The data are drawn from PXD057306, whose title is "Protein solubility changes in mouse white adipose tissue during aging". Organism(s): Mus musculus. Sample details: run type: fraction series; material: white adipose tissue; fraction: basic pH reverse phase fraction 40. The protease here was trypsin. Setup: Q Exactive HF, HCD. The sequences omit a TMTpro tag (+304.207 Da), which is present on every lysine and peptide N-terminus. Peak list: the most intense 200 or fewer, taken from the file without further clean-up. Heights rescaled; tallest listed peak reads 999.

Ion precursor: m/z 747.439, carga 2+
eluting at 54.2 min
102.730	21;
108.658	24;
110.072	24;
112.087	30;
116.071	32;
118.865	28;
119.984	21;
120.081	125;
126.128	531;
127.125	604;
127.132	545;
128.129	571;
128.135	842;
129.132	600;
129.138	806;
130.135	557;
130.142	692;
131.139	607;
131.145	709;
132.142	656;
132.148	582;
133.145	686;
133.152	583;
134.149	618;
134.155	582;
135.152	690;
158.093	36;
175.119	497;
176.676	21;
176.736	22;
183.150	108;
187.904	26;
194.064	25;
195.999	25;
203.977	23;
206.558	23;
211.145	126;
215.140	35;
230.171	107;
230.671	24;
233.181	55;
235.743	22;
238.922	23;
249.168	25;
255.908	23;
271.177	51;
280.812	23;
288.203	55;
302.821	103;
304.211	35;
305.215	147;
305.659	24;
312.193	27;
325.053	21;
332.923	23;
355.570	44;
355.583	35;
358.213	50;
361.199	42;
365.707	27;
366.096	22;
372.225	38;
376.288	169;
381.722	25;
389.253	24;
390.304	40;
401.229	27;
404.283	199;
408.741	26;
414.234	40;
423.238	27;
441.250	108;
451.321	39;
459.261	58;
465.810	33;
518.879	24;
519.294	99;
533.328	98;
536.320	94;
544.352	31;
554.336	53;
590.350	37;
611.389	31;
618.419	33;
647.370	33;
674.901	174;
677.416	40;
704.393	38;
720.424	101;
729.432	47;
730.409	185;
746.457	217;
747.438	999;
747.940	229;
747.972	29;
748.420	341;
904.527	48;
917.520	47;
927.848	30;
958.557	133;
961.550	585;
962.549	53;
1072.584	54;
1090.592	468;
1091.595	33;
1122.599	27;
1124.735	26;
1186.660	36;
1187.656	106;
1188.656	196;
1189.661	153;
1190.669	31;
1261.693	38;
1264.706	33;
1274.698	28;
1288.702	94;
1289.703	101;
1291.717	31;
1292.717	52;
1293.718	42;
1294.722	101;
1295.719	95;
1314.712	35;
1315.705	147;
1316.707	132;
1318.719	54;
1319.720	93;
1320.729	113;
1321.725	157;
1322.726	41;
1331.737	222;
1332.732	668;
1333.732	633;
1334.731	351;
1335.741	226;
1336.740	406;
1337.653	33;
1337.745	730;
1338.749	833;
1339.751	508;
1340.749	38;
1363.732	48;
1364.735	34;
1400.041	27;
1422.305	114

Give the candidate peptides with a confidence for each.
VEGGTPLFTLR
Assignment confidence: 0.99

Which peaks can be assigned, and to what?
- y(1), 175.119
- y(2), 288.203
- y(3), 389.253
- y(4), 536.320
- y(8), 904.527
- y(9), 961.550
- y(10), 1090.592
- b(1), 404.283
- b(2), 533.328
- b(3), 590.350
- b(4), 647.370
- b(7), 958.557
- y(1)-NH3, 158.093
- y(2)-NH3, 271.177
- y(3)-NH3, 372.225
- y(4)-NH3, 519.294
- y(6)-NH3, 729.432
- y(10)-H2O, 1072.584
- b(5)-H2O, 730.409
- b(9)-H2O, 1188.656
- a(1), 376.288
- precursor(2+), 747.438
- internal TPL, 312.193
- internal PLF, 358.213
- internal TPLF, 459.261
- imm R-NH3, 112.087
- imm F, 120.081
- cleaved tag, 305.215
- tag reporter, 126.128
- tag reporter, 127.125
- tag reporter, 127.132
- tag reporter, 128.129
- tag reporter, 128.135
- tag reporter, 129.132
- tag reporter, 129.138
- tag reporter, 130.135
- tag reporter, 130.142
- tag reporter, 131.139
- tag reporter, 131.145
- tag reporter, 132.142
- tag reporter, 132.148
- tag reporter, 133.145
- tag reporter, 133.152
- tag reporter, 134.149
- tag reporter, 134.155
- tag reporter, 135.152
- precursor(2+) 13C, 747.940
- y(9) 13C, 962.549
- y(10) 13C, 1091.595
- b(9)-H2O 13C, 1189.661
- b(9)-H2O 13C2, 1190.669

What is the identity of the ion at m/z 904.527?
It is y(8) at m/z 904.527: the last 8 residues (GTPLFTLR), charge 1+.

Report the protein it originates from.
Dihydrolipoyllysine-residue succinyltransferase component of 2-oxoglutarate dehydrogenase complex, mitochondrial (Dlst, Q9D2G2), residues 135 to 145.

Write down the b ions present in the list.
b1, b2, b3, b4 and b7.

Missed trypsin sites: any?
Zero missed sites.